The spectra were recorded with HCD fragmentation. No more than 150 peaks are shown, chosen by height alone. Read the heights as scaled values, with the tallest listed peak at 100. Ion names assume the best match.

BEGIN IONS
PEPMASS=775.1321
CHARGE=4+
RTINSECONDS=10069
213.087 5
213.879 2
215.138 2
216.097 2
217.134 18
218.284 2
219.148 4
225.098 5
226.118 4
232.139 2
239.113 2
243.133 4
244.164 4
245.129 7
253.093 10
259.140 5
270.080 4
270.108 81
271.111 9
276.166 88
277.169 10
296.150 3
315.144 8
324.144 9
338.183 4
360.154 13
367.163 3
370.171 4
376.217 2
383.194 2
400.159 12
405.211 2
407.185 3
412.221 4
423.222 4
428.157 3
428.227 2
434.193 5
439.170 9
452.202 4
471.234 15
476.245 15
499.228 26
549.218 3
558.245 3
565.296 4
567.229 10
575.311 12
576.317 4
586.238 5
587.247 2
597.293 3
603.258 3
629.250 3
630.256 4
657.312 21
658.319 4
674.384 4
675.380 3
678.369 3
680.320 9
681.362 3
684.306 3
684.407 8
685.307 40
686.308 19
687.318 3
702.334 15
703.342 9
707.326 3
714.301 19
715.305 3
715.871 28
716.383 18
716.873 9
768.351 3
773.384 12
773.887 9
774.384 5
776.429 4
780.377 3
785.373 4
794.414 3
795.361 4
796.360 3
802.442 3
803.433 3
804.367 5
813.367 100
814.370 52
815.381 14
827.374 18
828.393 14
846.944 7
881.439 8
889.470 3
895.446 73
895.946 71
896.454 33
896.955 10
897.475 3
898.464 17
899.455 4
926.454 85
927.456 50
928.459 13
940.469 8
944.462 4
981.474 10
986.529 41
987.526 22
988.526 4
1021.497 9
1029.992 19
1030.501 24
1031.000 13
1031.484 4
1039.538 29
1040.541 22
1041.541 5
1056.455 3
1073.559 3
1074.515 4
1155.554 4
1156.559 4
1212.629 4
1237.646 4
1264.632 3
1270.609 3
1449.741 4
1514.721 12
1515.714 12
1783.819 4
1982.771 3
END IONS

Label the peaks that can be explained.
internal-DP	213.087
internal-SQ	216.097
internal-PF-CO	217.134
a2	219.148
internal-DH-CO	225.098
internal-PF	245.129
internal-DH	253.093
y2-NH3	259.140
internal-PGD	270.108
internal-PGD 13C	271.111
y2	276.166
y2 13C	277.169
internal-HW-CO	296.150
internal-WQ	315.144
internal-HW	324.144
internal-DPF	360.154
internal-PGDP	367.163
internal-LPGD	383.194
internal-FDH	400.159
y3	405.211
b6 2+	407.185
internal-PSQV	412.221
internal-WQI	428.227
internal-DHW	439.170
internal-HWQ	452.202
a4	471.234
y4	476.245
b4	499.228
internal-DHWQ	567.229
y5	575.311
y5 13C	576.317
internal-FDHW	586.238
internal-FDHW 13C	587.247
y16 3+	597.293
a5	657.312
a5 13C	658.319
y6	674.384
b5	685.307
b5 13C	686.308
y13 2+	715.871
y14 2+	773.384
y14 2+ 13C	773.887
y14 2+ 13C2	774.384
a6	785.373
b6-H2O	795.361
b6-H2O 13C	796.360
y7	802.442
b6	813.367
b6 13C	814.370
b6 13C2	815.381
y8	889.470
y16 2+	895.446
y16 2+ 13C	895.946
y16 2+ 13C2	896.454
y16 2+ 13C3	896.955
b7	926.454
b7 13C	927.456
b7 13C2	928.459
y18 2+	981.474
y9	986.529
y9 13C	987.526
y9 13C2	988.526
y19-NH3 2+	1021.497
y19 2+	1029.992
y19 2+ 13C	1030.501
y19 2+ 13C2	1031.000
b8	1039.538
b8 13C	1040.541
b8 13C2	1041.541
y11-NH3	1212.629

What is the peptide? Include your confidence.
VFDHWQILPGDPFDNSSRPSQVVAETR (99%)

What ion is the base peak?
m/z 813.367 is identified as b6, representing the first 6 residues (VFDHWQ), charge 1+.

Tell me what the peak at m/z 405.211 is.
At m/z 405.211 the ion is y3, which denotes the last 3 residues (ETR), charge 1+.

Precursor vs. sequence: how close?
Computed m/z 775.1336, giving -2.0 ppm error.

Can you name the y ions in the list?
y2, y3, y4, y5, y6, y7, y8, y9, y13, y14, y16, y18 and y19.